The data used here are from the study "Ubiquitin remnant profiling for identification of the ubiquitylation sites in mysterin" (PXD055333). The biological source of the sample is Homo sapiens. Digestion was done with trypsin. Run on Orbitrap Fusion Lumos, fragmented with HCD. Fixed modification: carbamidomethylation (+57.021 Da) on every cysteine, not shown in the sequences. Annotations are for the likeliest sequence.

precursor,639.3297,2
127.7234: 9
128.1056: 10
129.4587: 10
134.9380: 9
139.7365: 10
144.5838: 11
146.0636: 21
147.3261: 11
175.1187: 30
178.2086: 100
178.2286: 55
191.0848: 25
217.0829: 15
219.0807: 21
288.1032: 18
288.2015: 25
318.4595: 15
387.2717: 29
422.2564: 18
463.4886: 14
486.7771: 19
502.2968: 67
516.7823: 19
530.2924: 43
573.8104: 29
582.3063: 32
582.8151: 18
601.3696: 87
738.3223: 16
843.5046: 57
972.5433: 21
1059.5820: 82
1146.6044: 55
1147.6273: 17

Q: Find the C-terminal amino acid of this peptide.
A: R, that is, arginine.

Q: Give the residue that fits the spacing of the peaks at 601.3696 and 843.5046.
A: Gap: 242.1350 | Match: lysine (K) with a diglycine remnant of ubiquitin | Residue mass: 242.1379

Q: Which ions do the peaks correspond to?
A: [(175.1187, "y1"), (288.2015, "y2"), (387.2717, "y3"), (502.2968, "y4"), (601.3696, "y5"), (843.5046, "y6"), (422.2564, "y6(2+)"), (972.5433, "y7"), (486.7771, "y7(2+)"), (1059.5820, "y8"), (530.2924, "y8(2+)"), (1146.6044, "y9"), (573.8104, "y9(2+)"), (219.0807, "b2"), (288.1032, "b3-H2O"), (191.0848, "a2"), (217.0829, "int SE")]

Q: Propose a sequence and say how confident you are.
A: MSSEK[+114.0429]VDVLR
Certainty: 99%
Not ruled out: none in contention

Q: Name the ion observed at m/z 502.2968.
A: m/z 502.2968 is labelled y4, which refers to the last 4 residues (DVLR), charge 1+.